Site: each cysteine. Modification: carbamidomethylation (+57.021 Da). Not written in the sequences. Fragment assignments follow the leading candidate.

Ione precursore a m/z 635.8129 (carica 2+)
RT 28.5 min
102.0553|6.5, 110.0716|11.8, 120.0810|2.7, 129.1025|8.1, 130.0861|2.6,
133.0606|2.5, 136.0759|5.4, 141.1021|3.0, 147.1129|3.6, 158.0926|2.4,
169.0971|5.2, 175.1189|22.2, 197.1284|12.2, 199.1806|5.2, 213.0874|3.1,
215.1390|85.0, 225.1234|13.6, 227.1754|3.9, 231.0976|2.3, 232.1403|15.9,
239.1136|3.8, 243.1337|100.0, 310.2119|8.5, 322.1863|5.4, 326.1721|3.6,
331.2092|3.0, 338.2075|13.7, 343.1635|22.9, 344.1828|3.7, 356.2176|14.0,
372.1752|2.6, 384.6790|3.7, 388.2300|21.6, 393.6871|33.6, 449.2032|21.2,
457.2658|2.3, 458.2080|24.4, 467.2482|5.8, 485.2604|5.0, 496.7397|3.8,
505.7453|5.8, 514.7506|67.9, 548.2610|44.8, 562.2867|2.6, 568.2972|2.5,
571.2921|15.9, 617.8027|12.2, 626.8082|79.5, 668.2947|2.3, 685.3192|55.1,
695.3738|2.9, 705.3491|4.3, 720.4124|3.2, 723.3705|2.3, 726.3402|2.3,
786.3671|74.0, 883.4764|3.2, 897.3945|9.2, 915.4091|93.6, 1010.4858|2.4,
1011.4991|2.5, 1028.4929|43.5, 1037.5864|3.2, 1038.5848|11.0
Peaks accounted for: 175.1189 [y1], 331.2092 [y3], 388.2300 [y4], 548.2610 [y5], 685.3192 [y6], 343.1635 [y6^2], 786.3671 [y7], 393.6871 [y7^2], 915.4091 [y8], 458.2080 [y8^2], 1028.4929 [y9], 514.7506 [y9^2], 571.2921 [y10^2], 243.1337 [b2], 356.2176 [b3], 485.2604 [b4], 723.3705 [b6], 158.0926 [y1-NH3], 668.2947 [y6-NH3], 384.6790 [y7-H2O^2], 897.3945 [y8-H2O], 449.2032 [y8-H2O^2], 1010.4858 [y9-H2O], 505.7453 [y9-H2O^2], 562.2867 [y10-H2O^2], 225.1234 [b2-H2O], 338.2075 [b3-H2O], 467.2482 [b4-H2O], 568.2972 [b5-H2O], 705.3491 [b6-H2O], 102.0553 [a1], 215.1390 [a2], 457.2658 [a4], 695.3738 [a6], 626.8082 [precursor-H2O^2], 199.1806 [internal LI-CO], 213.0874 [internal ET-H2O], 227.1754 [internal LI], 231.0976 [internal ET], 239.1136 [internal TH], 326.1721 [internal IET-H2O], 344.1828 [internal IET], 110.0716 [imm(H)]
Best match: ELIETHCGGVR
Probability correct: 0.99
Theoretical neutral mass: 1269.6136 Da | Error: -1.8 ppm | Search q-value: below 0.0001 | Residues whose order the peaks leave open: G9-V10

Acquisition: Organism: Methylocystis hydrogenophila. Conditions of this sample: strain: SC2; material: cells. Protease: trypsin. Instrument = Q Exactive.